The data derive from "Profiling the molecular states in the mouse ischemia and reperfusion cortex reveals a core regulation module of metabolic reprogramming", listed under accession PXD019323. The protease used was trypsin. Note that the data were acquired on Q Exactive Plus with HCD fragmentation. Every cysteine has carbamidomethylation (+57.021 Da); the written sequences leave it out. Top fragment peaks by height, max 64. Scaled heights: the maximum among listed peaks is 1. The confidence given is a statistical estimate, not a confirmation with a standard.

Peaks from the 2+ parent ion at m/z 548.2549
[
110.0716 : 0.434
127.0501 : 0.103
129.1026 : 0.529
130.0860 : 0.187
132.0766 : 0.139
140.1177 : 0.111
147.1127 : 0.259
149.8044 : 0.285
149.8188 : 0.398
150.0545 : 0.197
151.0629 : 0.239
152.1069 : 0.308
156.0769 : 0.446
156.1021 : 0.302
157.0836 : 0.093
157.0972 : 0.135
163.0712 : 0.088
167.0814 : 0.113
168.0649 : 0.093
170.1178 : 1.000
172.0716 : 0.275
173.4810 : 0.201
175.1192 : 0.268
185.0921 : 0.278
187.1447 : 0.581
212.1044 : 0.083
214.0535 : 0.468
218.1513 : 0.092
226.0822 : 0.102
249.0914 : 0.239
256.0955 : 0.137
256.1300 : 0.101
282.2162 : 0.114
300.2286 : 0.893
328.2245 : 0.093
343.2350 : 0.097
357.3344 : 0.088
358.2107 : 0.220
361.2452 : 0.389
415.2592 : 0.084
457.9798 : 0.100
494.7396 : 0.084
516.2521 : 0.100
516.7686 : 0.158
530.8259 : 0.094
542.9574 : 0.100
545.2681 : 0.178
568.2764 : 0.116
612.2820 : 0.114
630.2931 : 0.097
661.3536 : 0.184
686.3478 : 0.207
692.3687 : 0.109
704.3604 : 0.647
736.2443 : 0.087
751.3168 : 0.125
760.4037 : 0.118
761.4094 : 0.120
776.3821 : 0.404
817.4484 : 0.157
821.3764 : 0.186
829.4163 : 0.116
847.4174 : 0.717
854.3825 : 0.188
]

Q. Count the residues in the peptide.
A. Residues: 9.

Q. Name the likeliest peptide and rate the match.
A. {"TM[Oxidation]ADGNEK[hydroxyisobutyryl]K": "90%"}

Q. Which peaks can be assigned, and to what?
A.
| m/z | ion |
|---|---|
| 129.10 | y1-H2O |
| 130.09 | y1-NH3 |
| 147.11 | y1 |
| 185.09 | b2-CH4SO |
| 249.09 | b2 |
| 256.13 | b3-CH4SO |
| 343.24 | y2-H2O |
| 361.25 | y2 |
| 516.25 | parent-CH4SO^2 |
| 661.35 | y5 |
| 776.38 | y6 |
| 847.42 | y7 |

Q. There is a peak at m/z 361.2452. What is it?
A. mz=361.2452; ion=y2; description=the last 2 residues (KK), charge 1+

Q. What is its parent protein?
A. 14-3-3 protein eta (Ywhah, P68510), residues 70 to 78.

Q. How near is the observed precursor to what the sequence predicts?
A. The theoretical m/z is 548.2530, which gives an error of +3.5 ppm.